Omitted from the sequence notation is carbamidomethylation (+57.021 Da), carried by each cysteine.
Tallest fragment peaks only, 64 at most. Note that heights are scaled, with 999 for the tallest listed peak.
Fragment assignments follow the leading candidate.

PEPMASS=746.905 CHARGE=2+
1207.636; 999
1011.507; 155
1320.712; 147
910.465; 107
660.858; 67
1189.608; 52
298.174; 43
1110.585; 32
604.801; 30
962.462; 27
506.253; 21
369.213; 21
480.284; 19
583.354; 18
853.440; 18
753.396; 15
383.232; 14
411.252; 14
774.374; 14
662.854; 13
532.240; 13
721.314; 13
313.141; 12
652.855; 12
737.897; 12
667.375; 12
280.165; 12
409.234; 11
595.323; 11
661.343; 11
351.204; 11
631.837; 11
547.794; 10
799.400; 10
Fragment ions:
480.28: y4
853.44: y8
910.47: y9
1011.51: y10
506.25: y10 2+
1110.59: y11
1207.64: y12
1320.71: y13
660.86: y13 2+
383.23: b4
583.35: b6
1189.61: y12-H2O
595.32: y12-H2O 2+
737.90: prec-H2O 2+
280.17: int(PVT-H2O)
298.17: int(PVT)
Sequence: TAIPVTGTSNAAYVK - near certain
Modifications: none
Elemental formula: C66H109N17O22
Intensity explained: 87%
Backbone bonds with an ion: 7 of 14
Measured neutral mass: 1491.795 Da
Order not fixed by the main ion series: T1-A2, T8-A11, A12-K15

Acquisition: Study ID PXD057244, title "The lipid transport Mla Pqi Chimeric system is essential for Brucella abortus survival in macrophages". The biological material was derived from Brucella abortus. Conditions of this sample: material: cell lysate; extract: Strep-tag affinity pull-down of MpcA (MagStrep XT beads). The proteins were cleaved with trypsin. Spectra were acquired on timsTOF Pro.